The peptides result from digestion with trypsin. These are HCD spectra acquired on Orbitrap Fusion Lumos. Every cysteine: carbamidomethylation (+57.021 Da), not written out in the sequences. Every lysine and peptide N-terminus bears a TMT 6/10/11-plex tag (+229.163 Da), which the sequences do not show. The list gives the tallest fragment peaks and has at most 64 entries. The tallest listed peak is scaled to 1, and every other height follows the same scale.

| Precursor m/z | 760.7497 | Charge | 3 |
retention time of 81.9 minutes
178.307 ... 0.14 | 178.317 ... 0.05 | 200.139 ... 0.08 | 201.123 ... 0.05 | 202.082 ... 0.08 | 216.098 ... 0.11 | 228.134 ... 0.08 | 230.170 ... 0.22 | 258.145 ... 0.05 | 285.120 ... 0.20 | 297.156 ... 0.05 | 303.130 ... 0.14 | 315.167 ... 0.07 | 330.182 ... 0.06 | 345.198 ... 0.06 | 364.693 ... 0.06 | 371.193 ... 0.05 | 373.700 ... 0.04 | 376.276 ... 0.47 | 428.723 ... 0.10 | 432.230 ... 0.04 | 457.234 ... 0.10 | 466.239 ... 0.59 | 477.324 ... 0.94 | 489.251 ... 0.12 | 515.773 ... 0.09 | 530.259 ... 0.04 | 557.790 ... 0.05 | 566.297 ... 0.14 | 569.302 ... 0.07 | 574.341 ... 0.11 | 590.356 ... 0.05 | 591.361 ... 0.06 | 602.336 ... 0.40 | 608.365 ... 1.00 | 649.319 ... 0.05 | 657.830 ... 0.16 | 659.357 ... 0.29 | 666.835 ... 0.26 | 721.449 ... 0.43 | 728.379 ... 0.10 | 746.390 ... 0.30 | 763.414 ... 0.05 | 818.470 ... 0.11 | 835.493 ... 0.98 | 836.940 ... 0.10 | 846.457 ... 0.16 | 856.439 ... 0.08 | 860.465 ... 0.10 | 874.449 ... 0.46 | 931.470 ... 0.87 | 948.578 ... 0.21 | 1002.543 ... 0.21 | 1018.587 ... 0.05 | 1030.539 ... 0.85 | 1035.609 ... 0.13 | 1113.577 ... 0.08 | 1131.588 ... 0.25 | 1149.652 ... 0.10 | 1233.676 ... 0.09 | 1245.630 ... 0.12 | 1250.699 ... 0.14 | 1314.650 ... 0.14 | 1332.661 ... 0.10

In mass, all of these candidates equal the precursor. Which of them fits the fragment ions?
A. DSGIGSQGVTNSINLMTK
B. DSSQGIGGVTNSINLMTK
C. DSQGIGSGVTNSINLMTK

Answer: A

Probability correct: 99%
Assigned peaks:
internal-IN-CO	200.14
internal-VT	201.12
internal-NS	202.08
internal-SQ	216.10
internal-IN	228.13
tag ion	230.17
internal-SGI	258.15
internal-TNS-H2O	285.12
internal-VTN-H2O	297.16
internal-TNS	303.13
internal-VTN	315.17
b1	345.20
y1	376.28
b2	432.23
y2	477.32
b3	489.25
a4	574.34
y3-H2O	590.36
b4	602.34
y3	608.37
b5	659.36
y4	721.45
b6-H2O	728.38
b6	746.39
y5-NH3	818.47
y5	835.49
a7	846.46
b7-H2O	856.44
b7	874.45
b8	931.47
y6	948.58
a9	1002.54
y7-NH3	1018.59
b9	1030.54
y7	1035.61
b10-H2O	1113.58
b10	1131.59
y8	1149.65
y9-NH3	1233.68
b11	1245.63
y9	1250.70
b12-H2O	1314.65
b12	1332.66